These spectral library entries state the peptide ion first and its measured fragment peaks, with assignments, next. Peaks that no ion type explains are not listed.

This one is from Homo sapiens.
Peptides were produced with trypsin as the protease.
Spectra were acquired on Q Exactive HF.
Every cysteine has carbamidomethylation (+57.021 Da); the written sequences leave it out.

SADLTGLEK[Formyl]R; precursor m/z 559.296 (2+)
112.087	50	immonium R-NH3
131.081	512	a2
143.118	61	int(GL-CO)
158.092	95	y1-NH3
159.076	489	b2
171.113	45	int(GL)
175.119	536	y1
187.072	61	int(AD)
187.144	72	int(LT-CO)
197.129	49	int(LT-H2O)
201.123	248	int(DL-CO)
215.139	110	int(LT)
229.120	82	int(DL)
274.103	729	b3
314.181	57	y2-NH3
331.208	194	y2
359.193	59	a4
387.189	50	b4
460.252	146	y3
488.233	39	b5
573.337	108	y4
612.348	70	y5-H2O
630.360	952	y5
731.405	999	y6
844.490	255	y7
941.509	55	y8-H2O
959.518	358	y8
Est. probability: 0.90